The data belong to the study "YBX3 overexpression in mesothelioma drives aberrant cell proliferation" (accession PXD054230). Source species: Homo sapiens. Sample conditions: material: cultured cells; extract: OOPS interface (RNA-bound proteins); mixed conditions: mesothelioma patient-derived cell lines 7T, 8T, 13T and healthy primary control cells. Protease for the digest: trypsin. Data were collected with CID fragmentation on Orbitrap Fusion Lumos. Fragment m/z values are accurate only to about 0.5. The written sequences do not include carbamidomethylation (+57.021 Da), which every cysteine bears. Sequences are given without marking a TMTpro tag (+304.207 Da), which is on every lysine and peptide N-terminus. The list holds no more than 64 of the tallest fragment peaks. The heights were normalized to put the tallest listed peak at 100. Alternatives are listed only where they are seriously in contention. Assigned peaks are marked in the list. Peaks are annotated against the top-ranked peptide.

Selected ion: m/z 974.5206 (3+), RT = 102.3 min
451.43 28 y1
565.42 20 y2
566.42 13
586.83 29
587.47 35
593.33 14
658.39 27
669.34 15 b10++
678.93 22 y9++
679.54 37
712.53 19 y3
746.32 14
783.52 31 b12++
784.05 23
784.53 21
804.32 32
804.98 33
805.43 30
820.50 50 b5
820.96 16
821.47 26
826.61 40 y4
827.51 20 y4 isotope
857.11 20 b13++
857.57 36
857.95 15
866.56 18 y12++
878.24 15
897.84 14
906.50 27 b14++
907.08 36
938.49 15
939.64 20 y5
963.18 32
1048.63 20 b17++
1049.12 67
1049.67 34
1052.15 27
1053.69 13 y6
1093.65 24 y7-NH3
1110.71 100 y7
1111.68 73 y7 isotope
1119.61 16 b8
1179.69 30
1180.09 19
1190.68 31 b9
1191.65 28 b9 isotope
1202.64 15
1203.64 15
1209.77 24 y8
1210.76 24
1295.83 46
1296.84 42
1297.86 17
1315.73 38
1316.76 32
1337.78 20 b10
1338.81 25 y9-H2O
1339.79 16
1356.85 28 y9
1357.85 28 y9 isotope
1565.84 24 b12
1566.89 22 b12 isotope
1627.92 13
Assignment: VEGTEPTTAFN[Deamidated]LFVGNLNFNK
Est. probability: 95%
Also possible: none found
Modified residues: deamidation on N11; Chemical formula: C121[13C]14H207N27[15N]4O40; Share of listed intensity explained: 46%; Taxon: Homo sapiens; Measured neutral mass: 2920.540 Da; Order not shown by the fragments: V1-E5, P6-T8, N11-L12